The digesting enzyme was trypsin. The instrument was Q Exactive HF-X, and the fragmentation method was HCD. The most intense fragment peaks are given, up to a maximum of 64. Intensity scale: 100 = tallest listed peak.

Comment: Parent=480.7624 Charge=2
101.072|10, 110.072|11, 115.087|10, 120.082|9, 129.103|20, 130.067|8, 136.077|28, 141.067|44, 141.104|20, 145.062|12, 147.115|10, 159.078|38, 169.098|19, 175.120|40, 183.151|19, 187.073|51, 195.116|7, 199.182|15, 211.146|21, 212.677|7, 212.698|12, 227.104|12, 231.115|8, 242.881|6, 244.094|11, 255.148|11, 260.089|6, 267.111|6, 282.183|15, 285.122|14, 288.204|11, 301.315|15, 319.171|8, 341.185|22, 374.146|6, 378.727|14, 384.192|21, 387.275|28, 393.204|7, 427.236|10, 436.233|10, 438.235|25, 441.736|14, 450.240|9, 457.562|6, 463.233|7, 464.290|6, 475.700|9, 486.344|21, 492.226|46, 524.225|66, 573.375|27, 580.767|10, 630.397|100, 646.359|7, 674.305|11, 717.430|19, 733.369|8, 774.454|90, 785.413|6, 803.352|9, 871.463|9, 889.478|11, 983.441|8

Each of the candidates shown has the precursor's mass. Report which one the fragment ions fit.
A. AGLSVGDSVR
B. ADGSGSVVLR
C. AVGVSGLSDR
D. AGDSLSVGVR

Option B, ADGSGSVVLR.

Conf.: 99%
Fragment assignments:
175.120  y1
288.204  y2
387.275  y3
486.344  y4
573.375  y5
630.397  y6
717.430  y7
774.454  y8
889.478  y9
187.073  b2
244.094  b3
378.727  y8-H2O++
871.463  y9-H2O
436.233  y9-H2O++
159.078  a2
145.062  int. GS
260.089  int. DGS